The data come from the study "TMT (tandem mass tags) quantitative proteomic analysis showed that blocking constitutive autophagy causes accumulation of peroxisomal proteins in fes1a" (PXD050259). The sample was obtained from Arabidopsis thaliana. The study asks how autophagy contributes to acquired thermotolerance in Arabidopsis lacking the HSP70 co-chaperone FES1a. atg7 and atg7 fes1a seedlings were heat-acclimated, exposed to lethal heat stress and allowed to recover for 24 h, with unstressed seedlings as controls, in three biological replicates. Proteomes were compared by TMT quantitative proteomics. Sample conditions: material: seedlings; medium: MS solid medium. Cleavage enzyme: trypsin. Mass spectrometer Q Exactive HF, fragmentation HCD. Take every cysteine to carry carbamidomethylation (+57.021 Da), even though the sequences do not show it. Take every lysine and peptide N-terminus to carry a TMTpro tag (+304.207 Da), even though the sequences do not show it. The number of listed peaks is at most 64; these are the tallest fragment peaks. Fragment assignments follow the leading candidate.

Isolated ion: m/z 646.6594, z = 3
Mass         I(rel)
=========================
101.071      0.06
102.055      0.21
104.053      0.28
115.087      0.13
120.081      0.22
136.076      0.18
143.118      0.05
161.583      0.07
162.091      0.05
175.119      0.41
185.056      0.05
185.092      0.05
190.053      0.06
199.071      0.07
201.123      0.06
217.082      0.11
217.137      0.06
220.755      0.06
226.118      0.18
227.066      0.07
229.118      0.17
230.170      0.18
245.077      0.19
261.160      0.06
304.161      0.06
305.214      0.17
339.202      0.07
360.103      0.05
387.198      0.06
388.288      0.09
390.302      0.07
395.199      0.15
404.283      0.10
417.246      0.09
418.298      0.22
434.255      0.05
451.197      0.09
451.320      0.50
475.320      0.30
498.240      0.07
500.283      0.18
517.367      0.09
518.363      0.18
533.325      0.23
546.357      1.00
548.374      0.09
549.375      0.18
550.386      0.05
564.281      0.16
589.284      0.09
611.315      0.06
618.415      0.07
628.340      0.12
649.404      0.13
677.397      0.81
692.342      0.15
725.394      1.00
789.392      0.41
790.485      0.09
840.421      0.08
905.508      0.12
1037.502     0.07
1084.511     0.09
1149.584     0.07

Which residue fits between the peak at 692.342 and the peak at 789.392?
The spacing of 97.050 matches proline (P), whose residue mass is 97.053.

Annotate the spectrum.
| m/z | ion |
|---|---|
| 175.119 | y1 |
| 304.161 | y2 |
| 451.197 | y3 |
| 564.281 | y4 |
| 692.342 | y5 |
| 789.392 | y6 |
| 395.199 | y6^2 |
| 418.298 | b1 |
| 475.320 | b2 |
| 546.357 | b3 |
| 677.397 | b4 |
| 790.485 | b5 |
| 905.508 | b6 |
| 1149.584 | b8 |
| 387.198 | y3-CH4SO |
| 500.283 | y4-CH4SO |
| 628.340 | y5-CH4SO |
| 725.394 | y6-CH4SO |
| 840.421 | y7-CH4SO |
| 390.302 | a1 |
| 518.363 | a3 |
| 649.404 | a4 |
| 201.123 | internal-LD-CO |
| 217.082 | internal-DE-CO |
| 226.118 | internal-PQ |
| 227.066 | internal-DE-H2O |
| 229.118 | internal-LD |
| 245.077 | internal-DE |
| 339.202 | internal-PQL |
| 360.103 | internal-DED |
| 101.071 | imm(Q) |
| 102.055 | imm(E) |
| 104.053 | imm(M) |
| 305.214 | cleaved tag |

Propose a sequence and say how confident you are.
LGAMLDEDPQLM(+15.99)ER
Posterior probability: 0.99

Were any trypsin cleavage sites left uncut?
Missed cleavages: none.

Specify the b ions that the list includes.
b1, b2, b3, b4, b5, b6 and b8.

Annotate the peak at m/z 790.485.
m/z 790.485 corresponds to b5, i.e. the first 5 residues (LGAML), charge 1+.